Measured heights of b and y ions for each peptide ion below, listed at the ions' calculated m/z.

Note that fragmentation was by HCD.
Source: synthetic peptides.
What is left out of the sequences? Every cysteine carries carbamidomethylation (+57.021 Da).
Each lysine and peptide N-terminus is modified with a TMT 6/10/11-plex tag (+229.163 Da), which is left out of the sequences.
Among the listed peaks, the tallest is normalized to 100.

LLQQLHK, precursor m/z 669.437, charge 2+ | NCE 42
343.254 86 b1+
376.276 100 y1+
456.338 46 b2+
513.335 82 y2+
584.397 49 b3+
626.419 27 y3+
712.456 62 b4+
754.477 10 y4+
825.540 27 b5+
882.536 8 y5+
962.598 7 b6+
995.620 9 y6+

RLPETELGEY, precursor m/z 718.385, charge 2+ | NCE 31
182.081 19 y1+
311.124 2 y2+
368.145 3 y3+
386.271 9 b1+
413.753 5 b5++
478.274 57 b6++
481.229 3 y4+
499.355 7 b2+
534.816 28 b7++
563.327 44 b8++
627.848 100 b9++
725.451 9 b4+
826.498 4 b5+
937.415 3 y8+
955.541 39 b6+
1050.499 2 y9+
1068.625 16 b7+
1125.646 21 b8+
1254.689 14 b9+

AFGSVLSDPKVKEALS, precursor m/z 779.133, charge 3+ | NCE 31
301.207 3 b1+
448.276 2 b2+
592.329 1 b4+
665.429 100 y8++
691.398 2 b5+
1006.541 16 b8+
1018.096 1 y15++

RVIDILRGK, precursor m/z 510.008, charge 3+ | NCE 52
193.639 27 b1++
243.174 6 b2++
295.203 6 y3++
299.716 5 b3++
351.745 4 y4++
357.229 100 b4++
376.276 19 y1+
386.271 45 b1+
408.287 22 y5++
413.771 6 b5++
433.297 65 y2+
470.313 2 b6++
485.340 8 b2+
548.364 3 b7++
598.424 10 b3+
713.451 46 b4+
815.566 2 y5+
826.535 4 b5+
939.619 3 b6+
1142.746 2 y8+

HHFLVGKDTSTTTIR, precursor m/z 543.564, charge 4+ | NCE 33
175.119 14 y1+
252.648 49 b2++
288.203 2 y2+
326.182 84 b3++
367.229 42 b1+
382.724 39 b4++
389.251 1 y3+
426.601 3 b7+++
432.258 8 b5++
464.943 5 b8+++
469.938 4 y11+++
498.626 3 b9+++
504.288 58 b2+
507.633 2 y12+++
591.346 4 y5+
595.002 5 b12+++
602.342 10 y14+++
626.359 7 y9++
651.356 8 b3+
654.870 77 y10++
666.379 2 b14+++
678.378 12 y6+
704.404 100 y11++
760.946 74 y12++
764.440 2 b4+
779.426 6 y7+
834.480 18 y13++
894.453 4 y8+

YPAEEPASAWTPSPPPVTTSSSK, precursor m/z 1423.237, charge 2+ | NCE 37
376.276 17 y1+
393.234 69 b1+
463.308 15 y2+
490.286 6 b2+
550.340 13 y3+
561.323 13 b3+
637.372 18 y4+
690.366 40 b4+
738.419 16 y5+
819.409 60 b5+
839.467 26 y6+
916.461 5 b6+
938.536 2 y7+
987.498 13 b7+
1035.588 19 y8+
1074.531 17 b8+
1132.641 36 y9+
1145.568 21 b9+
1229.694 100 y10+
1316.726 6 y11+
1331.647 12 b10+
1413.779 27 y12+
1432.695 12 b11+
1514.826 6 y13+
1616.779 4 b13+
1700.906 2 y14+

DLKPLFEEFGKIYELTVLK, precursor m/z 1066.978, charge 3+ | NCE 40
345.197 59 b1+
376.276 85 y1+
458.281 21 b2+
489.360 51 y2+
588.428 22 y3+
651.397 11 b7++
689.476 41 y4+
715.918 10 b8++
802.560 24 y5+
815.539 100 b3+
885.052 8 y11++
912.592 11 b4+
931.603 23 y6+
996.592 45 b11++
1053.134 14 b12++
1094.666 33 y7+
1134.666 15 b13++
1192.698 21 y16++
1199.187 16 b14++
1207.750 14 y8+
1255.729 9 b15++
1430.830 13 b8+

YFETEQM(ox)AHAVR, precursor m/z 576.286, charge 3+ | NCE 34
175.119 46 y1+
241.645 30 y4++
274.187 19 y2+
277.164 12 y5++
345.224 63 y3+
350.682 9 y6++
393.234 29 b1+
482.283 77 y4+
540.302 48 b2+
553.320 77 y5+
669.345 100 b3+
700.356 21 y6+
770.392 69 b4+
828.414 15 y7+
899.435 58 b5+
957.457 5 y8+
1027.493 17 b6+

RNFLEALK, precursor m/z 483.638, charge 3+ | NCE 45
193.639 32 b1++
245.184 1 y2++
250.661 52 b2++
324.195 30 b3++
376.276 100 y1+
380.737 15 b4++
386.271 15 b1+
445.258 58 b5++
480.777 15 b6++
489.360 47 y2+
500.314 9 b2+
532.321 1 y7++
537.319 2 b7++
560.397 41 y3+
647.383 15 b3+
689.440 24 y4+
760.467 10 b4+
802.524 4 y5+
889.509 35 b5+
949.592 2 y6+
960.546 10 b6+
1063.635 1 y7+
1073.630 2 b7+

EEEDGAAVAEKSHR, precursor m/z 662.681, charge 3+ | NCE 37
175.119 100 y1+
312.178 11 y2+
359.213 25 b1+
378.738 25 y4++
399.210 6 y3+
443.259 9 y5++
478.777 9 y6++
488.255 15 b2+
528.312 7 y7++
563.830 13 y8++
599.349 8 y9++
617.298 13 b3+
627.859 93 y10++
685.373 12 y11++
732.325 75 b4+
749.894 10 y12++
756.468 7 y4+
789.346 23 b5+
794.417 18 b11++
814.416 18 y13++
837.933 15 b12++
860.383 29 b6+
885.510 6 y5+
906.462 46 b13++
931.421 36 b7+
956.547 19 y6+
1030.489 11 b8+
1055.616 7 y7+